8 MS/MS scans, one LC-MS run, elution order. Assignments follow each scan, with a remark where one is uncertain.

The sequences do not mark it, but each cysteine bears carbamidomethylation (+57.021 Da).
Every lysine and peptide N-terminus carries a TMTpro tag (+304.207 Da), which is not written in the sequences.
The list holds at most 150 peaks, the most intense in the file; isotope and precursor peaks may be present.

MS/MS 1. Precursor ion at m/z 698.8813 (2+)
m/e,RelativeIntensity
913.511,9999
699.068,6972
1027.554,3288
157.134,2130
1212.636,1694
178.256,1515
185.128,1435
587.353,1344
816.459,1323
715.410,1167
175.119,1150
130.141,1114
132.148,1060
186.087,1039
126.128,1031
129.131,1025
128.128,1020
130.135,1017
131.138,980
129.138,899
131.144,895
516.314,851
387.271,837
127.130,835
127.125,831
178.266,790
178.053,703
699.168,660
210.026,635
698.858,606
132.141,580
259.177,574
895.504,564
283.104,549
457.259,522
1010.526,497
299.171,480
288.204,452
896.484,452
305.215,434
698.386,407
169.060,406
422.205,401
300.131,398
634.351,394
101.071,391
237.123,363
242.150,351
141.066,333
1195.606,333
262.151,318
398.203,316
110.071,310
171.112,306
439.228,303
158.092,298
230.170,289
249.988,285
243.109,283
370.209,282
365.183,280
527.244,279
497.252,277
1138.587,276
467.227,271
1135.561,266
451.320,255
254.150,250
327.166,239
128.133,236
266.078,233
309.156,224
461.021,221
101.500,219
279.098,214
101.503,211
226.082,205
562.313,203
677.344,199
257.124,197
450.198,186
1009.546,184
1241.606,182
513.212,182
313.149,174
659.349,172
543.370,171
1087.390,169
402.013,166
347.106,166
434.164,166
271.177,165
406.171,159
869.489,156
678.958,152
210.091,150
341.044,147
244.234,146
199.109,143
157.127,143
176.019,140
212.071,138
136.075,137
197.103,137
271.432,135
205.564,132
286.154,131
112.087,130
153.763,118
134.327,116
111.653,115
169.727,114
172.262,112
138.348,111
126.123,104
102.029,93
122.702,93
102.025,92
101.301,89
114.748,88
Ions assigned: nothing assigned
Proposed peptide: not identified
Observed mass: 1395.748 Da

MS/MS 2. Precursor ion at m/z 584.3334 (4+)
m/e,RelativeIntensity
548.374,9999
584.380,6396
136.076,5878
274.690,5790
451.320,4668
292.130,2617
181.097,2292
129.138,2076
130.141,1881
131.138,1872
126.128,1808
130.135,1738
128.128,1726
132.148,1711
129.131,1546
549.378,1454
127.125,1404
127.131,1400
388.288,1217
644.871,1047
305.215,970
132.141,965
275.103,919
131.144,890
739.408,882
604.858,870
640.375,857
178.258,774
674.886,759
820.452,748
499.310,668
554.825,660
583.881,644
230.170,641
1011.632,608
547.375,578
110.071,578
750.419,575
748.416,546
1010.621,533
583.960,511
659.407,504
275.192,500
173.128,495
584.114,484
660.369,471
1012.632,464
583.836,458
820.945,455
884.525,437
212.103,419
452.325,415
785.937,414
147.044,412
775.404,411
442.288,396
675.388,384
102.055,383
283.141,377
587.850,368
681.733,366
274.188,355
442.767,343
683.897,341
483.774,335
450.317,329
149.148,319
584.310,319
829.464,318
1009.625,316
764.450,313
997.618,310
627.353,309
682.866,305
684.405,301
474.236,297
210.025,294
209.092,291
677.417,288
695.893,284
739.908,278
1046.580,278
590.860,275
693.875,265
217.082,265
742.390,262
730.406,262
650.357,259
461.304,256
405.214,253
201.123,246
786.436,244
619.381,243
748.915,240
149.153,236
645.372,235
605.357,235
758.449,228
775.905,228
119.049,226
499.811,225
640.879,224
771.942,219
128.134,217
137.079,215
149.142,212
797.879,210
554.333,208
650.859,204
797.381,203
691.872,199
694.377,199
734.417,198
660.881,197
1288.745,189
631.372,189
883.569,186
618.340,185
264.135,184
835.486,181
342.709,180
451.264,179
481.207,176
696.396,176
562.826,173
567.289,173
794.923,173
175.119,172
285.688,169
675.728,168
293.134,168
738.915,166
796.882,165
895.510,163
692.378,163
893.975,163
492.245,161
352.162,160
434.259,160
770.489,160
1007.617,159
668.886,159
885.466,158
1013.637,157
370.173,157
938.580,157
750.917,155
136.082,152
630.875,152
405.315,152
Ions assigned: nothing assigned
Proposed peptide: unidentified
Observed mass: 2333.304 Da

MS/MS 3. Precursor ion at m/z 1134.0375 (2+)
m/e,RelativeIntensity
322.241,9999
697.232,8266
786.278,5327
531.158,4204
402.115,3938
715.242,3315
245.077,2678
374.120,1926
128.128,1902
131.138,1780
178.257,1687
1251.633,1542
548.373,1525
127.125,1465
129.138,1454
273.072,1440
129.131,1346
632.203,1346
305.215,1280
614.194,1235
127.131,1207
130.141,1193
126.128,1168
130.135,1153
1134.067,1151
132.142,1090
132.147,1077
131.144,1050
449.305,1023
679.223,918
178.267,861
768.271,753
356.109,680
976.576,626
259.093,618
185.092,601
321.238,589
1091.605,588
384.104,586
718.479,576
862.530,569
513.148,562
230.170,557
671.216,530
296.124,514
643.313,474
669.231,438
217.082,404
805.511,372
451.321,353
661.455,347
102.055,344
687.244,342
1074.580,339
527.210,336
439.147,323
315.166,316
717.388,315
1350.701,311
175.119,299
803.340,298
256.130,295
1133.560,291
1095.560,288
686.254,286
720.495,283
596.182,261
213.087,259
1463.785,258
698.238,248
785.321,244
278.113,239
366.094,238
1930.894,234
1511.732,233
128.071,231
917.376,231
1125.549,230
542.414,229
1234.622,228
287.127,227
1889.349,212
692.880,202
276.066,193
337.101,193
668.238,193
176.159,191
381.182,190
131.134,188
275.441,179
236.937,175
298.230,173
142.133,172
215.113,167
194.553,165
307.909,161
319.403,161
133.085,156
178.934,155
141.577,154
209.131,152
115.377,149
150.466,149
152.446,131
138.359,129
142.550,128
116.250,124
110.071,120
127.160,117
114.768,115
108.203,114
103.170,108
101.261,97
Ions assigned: nothing assigned
Proposed peptide: unknown
Observed mass: 2266.060 Da

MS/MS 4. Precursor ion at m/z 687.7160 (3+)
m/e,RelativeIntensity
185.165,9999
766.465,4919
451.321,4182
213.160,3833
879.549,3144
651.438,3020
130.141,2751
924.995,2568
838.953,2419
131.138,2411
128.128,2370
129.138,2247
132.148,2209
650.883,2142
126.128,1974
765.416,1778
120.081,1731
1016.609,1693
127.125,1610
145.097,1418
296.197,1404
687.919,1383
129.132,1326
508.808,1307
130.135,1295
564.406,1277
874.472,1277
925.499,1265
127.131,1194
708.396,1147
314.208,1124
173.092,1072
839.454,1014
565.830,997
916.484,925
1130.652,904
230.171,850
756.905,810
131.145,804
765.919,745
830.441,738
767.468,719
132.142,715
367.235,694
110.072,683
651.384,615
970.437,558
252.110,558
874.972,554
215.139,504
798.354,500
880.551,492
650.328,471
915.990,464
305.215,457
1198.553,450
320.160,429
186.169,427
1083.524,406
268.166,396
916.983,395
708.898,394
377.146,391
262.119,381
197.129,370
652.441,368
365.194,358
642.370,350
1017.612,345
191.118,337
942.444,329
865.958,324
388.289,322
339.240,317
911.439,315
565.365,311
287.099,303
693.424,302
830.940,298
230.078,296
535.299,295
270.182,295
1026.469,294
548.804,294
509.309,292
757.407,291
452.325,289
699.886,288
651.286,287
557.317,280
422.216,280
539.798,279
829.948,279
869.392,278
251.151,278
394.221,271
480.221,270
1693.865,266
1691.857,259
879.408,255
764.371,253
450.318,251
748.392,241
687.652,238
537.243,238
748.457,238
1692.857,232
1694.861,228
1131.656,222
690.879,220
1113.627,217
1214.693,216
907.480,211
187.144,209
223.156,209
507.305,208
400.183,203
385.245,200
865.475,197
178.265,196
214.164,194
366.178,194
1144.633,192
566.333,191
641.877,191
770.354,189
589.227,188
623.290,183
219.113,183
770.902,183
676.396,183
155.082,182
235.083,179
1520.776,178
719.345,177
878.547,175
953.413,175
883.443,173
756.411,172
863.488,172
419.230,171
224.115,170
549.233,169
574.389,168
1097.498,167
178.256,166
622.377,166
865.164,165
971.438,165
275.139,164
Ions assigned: nothing assigned
Proposed peptide: unassigned
Observed mass: 2060.126 Da

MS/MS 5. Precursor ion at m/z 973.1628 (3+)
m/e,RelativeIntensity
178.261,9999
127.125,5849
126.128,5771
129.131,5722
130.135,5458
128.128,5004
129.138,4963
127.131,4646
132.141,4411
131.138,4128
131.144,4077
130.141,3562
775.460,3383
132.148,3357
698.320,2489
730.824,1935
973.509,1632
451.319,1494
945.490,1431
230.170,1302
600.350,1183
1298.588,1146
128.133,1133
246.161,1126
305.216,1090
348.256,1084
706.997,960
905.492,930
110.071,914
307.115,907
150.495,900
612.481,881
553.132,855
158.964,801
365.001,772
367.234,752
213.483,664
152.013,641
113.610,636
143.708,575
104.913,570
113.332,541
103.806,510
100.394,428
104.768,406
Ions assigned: nothing assigned
Proposed peptide: none found
Observed mass: 2916.467 Da

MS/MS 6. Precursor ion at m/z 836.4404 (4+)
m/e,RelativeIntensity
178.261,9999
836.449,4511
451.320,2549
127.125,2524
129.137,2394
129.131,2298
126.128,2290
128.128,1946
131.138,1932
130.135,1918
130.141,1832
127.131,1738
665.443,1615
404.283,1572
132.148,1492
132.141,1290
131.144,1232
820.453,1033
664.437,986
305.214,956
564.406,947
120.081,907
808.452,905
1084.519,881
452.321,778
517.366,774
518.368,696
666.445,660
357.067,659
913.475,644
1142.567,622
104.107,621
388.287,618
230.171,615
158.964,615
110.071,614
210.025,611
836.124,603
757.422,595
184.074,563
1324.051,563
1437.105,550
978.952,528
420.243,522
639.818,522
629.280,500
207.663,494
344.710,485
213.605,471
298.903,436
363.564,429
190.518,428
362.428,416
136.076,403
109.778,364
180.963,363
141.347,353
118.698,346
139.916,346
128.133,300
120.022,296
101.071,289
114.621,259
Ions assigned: nothing assigned
Proposed peptide: not identified
Observed mass: 3341.732 Da

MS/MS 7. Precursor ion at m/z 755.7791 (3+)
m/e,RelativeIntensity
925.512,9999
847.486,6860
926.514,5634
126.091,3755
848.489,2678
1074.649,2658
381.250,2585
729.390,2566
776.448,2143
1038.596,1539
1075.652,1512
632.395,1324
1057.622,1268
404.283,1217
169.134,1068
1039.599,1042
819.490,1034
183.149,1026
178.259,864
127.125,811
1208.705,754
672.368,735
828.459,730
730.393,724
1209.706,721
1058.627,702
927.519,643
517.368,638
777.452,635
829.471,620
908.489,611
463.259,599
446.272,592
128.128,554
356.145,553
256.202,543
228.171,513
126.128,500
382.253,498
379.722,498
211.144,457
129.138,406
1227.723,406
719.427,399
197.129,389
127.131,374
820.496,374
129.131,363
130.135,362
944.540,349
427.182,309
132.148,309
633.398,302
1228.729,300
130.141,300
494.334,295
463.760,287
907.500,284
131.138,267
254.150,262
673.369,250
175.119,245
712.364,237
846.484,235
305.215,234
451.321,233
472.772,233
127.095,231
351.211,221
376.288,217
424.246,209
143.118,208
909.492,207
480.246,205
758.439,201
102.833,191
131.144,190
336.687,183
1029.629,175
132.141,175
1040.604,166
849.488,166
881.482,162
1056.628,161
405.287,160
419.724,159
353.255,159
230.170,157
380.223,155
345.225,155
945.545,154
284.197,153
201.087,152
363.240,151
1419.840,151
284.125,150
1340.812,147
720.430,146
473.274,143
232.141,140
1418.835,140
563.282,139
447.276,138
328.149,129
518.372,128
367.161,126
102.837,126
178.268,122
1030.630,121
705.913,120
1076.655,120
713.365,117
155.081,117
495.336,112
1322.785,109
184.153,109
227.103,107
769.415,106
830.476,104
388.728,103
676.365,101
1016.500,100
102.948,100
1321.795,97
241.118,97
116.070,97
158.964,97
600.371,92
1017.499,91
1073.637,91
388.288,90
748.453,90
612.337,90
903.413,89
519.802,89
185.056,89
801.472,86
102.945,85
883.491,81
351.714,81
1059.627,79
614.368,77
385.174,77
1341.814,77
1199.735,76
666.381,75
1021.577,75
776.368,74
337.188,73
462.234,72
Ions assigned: nothing assigned
Proposed peptide: no confident match
Observed mass: 2264.315 Da

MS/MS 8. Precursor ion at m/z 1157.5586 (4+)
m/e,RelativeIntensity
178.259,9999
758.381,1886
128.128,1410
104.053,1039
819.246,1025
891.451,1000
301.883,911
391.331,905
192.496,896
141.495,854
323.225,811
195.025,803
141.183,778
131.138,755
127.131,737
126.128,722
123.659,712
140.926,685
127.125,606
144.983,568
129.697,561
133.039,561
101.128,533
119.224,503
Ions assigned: nothing assigned
Proposed peptide: unassigned
Observed mass: 4626.205 Da

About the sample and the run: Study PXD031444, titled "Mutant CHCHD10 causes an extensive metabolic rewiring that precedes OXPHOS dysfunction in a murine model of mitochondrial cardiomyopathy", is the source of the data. Species: Mus musculus. Sample details: material: heart. Proteins were subjected to digestion with trypsin. Instrument and fragmentation method: Orbitrap Fusion Lumos, HCD.